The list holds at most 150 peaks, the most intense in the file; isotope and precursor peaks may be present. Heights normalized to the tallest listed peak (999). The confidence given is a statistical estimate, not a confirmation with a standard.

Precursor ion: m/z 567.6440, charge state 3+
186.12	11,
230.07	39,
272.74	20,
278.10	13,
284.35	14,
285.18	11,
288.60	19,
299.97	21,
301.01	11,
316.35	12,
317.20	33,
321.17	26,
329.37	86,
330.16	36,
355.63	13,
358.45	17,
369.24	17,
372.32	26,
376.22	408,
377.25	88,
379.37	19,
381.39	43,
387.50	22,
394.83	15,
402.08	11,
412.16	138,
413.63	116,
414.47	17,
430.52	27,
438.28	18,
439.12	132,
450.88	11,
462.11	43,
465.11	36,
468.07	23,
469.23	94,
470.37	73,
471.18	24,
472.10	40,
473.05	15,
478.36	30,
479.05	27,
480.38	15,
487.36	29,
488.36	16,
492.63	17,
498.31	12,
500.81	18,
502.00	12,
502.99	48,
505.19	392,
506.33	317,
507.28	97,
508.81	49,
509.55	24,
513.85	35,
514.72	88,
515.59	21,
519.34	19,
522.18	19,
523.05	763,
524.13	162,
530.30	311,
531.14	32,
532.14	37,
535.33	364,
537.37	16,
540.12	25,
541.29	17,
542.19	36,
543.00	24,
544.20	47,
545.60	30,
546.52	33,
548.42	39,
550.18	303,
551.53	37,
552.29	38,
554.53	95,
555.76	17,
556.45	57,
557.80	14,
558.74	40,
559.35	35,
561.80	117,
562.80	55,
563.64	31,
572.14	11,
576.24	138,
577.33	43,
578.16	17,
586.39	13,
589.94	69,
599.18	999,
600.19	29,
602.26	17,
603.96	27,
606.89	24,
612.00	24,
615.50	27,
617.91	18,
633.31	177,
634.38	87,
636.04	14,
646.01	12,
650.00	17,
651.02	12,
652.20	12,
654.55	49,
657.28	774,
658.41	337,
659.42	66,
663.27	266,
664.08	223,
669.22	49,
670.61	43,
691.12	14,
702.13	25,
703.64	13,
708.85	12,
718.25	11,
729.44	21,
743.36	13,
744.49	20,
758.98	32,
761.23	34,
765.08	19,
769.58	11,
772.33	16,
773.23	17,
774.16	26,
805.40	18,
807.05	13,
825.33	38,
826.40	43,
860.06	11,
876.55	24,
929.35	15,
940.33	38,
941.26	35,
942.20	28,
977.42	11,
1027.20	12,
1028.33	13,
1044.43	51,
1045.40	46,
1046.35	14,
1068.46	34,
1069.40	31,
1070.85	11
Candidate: [Acetyl]-AADK[TMT6plex]PADQGAEK[TMT6plex]
Confidence in the match: 99%
Explained intensity: 54%; Backbone bonds with an ion: 10 of 11; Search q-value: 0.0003; Organism: Homo sapiens; Neutral mass: 1699.910 Da; Residues whose order the peaks leave open: P5-A6
Assigned peaks:
299.97,b3+
329.37,b4++
376.22,y1+
377.25,y1+ M+1
413.63,b6++
439.12,y6++
505.19,y2+
523.05,y8++
530.30,y11+++
554.53,b9-H2O++ or b9-NH3++
561.80,precursor-H2O+++
576.24,y3+
577.33,y3+ M+1
599.18,b10++
633.31,y4+
634.38,y4+ M+1
657.28,b4+
658.41,b4+ M+1
663.27,b11++
758.98,y10++
825.33,b6+
940.33,b7+
1044.43,y8+
1068.46,b8+

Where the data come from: Sample from Homo sapiens. Sample details: material: nuclear lysate; extract: streptavidin enrichment of biotin-tagged chromatin proteins. Digestion: trypsin. Mass spectrometer: LTQ Orbitrap. Fragmentation method: CID. MS2 resolution: low (0.5 m/z tolerance).